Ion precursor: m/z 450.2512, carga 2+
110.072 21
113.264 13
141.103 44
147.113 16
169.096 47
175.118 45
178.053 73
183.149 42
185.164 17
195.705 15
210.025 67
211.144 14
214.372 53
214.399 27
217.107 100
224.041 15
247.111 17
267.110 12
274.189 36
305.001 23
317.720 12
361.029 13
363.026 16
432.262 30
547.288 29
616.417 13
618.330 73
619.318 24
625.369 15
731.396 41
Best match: APIADVTGR
Estimated probability: 0.99
PTMs: none | Chemical formula: C38H66N12O13 | Mass error: +0.7 ppm | Cleavages seen: 5 of 8 | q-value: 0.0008 | From protein: DNA-directed RNA polymerase subunit beta' (rpoC, P9WGY7) | Residues: 1044-1052 | Observed mass: 898.488 Da | Order taken from the database: A1-P2, V6-G8
Fragment annotation:
141.103,a2
169.096,b2
175.118,y1
432.262,y4
547.288,y5
618.330,y6
731.396,y7

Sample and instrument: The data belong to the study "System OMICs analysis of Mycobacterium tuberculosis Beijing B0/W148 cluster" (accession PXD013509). The origin of the sample is Mycobacterium tuberculosis. Sample details: material: cells; medium: Middlebrook 7H9 with OADC; extract: whole-cell lysate, in-gel trypsin digest. The peptides come from proteins digested with trypsin. Recorded on Q Exactive.